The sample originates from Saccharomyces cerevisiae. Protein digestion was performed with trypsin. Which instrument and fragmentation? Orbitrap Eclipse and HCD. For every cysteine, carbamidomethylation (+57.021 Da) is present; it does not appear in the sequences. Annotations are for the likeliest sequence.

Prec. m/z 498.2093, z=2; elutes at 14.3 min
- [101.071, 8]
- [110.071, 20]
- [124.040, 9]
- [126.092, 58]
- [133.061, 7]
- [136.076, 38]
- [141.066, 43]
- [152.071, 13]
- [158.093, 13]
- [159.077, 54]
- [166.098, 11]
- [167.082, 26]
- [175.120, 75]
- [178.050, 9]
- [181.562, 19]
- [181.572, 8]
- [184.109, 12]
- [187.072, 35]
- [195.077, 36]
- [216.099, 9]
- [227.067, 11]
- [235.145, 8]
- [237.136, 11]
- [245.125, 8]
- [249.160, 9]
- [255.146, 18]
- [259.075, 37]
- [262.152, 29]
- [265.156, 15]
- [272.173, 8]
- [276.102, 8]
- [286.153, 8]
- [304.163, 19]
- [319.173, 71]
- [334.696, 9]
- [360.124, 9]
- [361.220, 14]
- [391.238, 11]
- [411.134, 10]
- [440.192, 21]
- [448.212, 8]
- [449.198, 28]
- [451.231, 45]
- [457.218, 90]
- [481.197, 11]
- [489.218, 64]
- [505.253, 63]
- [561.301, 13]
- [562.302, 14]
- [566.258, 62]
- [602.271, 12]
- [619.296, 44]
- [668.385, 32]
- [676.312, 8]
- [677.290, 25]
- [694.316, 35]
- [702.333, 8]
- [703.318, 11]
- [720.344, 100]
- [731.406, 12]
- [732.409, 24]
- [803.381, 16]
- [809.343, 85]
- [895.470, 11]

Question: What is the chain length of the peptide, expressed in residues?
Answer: Residues: 8.

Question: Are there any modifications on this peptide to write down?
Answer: No, none to report.

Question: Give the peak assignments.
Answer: 175.120 is y1, 304.163 is y2, 451.231 is y3, 566.258 is y4, 694.316 is y5, 809.343 is y6, 187.072 is b2, 158.093 is y1-NH3, 286.153 is y2-H2O, 676.312 is y5-H2O, 677.290 is y5-NH3, 159.077 is a2, 101.071 is Imm-Q

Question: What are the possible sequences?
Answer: {"GEDQDFER": "near certain"}
Apparently also in the isolation window: QM[Oxidation]TNWGSR (2+, m/z 498.22): 262.152 is y2, 276.102 is b2, 319.173 is y3, 505.253 is y4, 619.296 is y5, 720.344 is y6